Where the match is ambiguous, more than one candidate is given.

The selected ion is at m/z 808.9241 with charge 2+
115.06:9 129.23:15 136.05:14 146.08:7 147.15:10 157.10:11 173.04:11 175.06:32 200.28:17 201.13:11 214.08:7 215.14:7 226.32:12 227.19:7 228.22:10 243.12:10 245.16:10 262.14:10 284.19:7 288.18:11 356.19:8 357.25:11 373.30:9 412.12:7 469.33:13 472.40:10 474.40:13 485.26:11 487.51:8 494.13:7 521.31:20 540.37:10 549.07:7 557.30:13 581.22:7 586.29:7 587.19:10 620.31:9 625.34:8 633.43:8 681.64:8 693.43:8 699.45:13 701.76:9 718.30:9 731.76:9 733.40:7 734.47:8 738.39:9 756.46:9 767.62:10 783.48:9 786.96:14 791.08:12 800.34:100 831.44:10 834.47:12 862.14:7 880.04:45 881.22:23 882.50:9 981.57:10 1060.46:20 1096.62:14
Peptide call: RISTVPEAIEMQSR
Certainty: 90%
Modifications: none
Cleavages seen: 6 of 13
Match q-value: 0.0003
Precursor neutral mass: 1615.834 Da
Explained peaks:
- 175.06: y1
- 262.14: y2
- 521.31: y4
- 834.47: y7
- 1060.46: y9
- 357.25: b3
- 557.30: b5
- 783.48: b7
- 1096.62: b10
- 157.10: y1-H2O
- 245.16: y2-NH3
- 540.37: b5-NH3
- 129.23: a1
- 800.34: precursor-H2O 2+

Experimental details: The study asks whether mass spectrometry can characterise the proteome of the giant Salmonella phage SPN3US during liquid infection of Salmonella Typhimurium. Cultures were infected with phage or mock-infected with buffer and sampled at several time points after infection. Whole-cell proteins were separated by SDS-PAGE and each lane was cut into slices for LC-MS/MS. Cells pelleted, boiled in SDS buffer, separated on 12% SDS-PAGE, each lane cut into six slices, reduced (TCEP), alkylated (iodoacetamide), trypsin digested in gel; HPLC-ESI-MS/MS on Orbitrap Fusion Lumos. Recorded for this sample: organism: Salmonella enterica serovar Typhimurium; material: cells; medium: M9CA medium with glucose. The digestion used trypsin. What were the spectra measured on? Orbitrap Fusion Lumos. Fragments were measured at unit resolution, so match them within 0.5 m/z.